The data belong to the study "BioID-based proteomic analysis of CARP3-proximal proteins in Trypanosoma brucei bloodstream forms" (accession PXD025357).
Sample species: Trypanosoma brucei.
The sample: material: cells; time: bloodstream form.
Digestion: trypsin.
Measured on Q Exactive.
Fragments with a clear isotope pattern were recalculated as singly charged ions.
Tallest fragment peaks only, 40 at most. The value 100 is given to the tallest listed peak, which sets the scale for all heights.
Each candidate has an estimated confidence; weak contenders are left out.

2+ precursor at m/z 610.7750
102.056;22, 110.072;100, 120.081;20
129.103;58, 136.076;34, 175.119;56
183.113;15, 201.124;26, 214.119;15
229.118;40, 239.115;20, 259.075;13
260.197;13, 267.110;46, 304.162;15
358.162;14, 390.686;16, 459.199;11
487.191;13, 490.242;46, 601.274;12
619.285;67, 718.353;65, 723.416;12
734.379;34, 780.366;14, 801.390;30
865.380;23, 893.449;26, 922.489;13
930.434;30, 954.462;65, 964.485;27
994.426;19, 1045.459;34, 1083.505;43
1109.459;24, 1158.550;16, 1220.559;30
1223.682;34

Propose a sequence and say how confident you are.
HEGYPFWQ[Deamidated]R (confidence 0.99)

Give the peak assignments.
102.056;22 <Imm-E>, 110.072;100 <Imm-H>, 120.081;20 <Imm-F>
129.103;58 <unassigned>, 136.076;34 <Imm-Y>, 175.119;56 <y1>
183.113;15 <unassigned>, 201.124;26 <unassigned>, 214.119;15 <unassigned>
229.118;40 <unassigned>, 239.115;20 <a2>, 259.075;13 <unassigned>
260.197;13 <unassigned>, 267.110;46 <b2>, 304.162;15 <y2>
358.162;14 <unassigned>, 390.686;16 <unassigned>, 459.199;11 <b7++>
487.191;13 <b4>, 490.242;46 <y3>, 601.274;12 <unassigned>
619.285;67 <unassigned>, 718.353;65 <unassigned>, 723.416;12 <unassigned>
734.379;34 <unassigned>, 780.366;14 <unassigned>, 801.390;30 <unassigned>
865.380;23 <unassigned>, 893.449;26 <unassigned>, 922.489;13 <unassigned>
930.434;30 <unassigned>, 954.462;65 <y7>, 964.485;27 <unassigned>
994.426;19 <unassigned>, 1045.459;34 <unassigned>, 1083.505;43 <y8>
1109.459;24 <unassigned>, 1158.550;16 <unassigned>, 1220.559;30 <precursor>
1223.682;34 <unassigned>

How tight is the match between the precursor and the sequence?
The calculated m/z comes out at 610.7778, for an error of -4.6 ppm.

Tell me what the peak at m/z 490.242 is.
The annotation at m/z 490.242 is y3, which stands for the last 3 residues (WQR), charge 1+.

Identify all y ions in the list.
y1, y2, y3, y7 and y8.

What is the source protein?
Sodium stibogluconate resistance protein (Tb07.27E10.660, Q57ZF5), residues 42 to 50.